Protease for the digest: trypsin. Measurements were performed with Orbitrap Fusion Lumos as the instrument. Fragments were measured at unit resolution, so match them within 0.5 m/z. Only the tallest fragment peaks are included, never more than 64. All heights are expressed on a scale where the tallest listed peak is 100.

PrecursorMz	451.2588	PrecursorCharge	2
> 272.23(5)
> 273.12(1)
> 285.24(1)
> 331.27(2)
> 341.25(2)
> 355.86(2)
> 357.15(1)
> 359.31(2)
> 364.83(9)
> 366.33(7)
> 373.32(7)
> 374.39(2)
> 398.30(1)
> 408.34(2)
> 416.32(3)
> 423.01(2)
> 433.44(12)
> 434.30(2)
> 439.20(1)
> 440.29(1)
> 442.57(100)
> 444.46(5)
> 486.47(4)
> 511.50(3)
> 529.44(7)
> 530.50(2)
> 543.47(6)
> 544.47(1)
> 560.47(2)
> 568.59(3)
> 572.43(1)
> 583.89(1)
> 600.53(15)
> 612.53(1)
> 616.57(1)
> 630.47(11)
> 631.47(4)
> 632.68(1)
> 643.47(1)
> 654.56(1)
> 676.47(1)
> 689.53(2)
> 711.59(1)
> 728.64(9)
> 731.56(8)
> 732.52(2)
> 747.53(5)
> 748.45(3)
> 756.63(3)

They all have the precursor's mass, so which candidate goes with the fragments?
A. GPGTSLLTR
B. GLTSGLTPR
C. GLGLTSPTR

Candidate B. b and y ions that find a matching peak: 3 for A, 11 for B and 7 for C.

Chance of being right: 0.99
What each peak is: 331.27 = a4; 366.33 = y7^2; 373.32 = y3; 374.39 = y3 iso1; 416.32 = b5; 423.01 = y8^2; 442.57 = prec-H2O^2; 486.47 = y4; 511.50 = b6-H2O; 529.44 = b6; 530.50 = b6 iso1; 543.47 = y5; 544.47 = y5 iso1; 630.47 = y6 or b7; 731.56 = y7; 732.52 = y7 iso1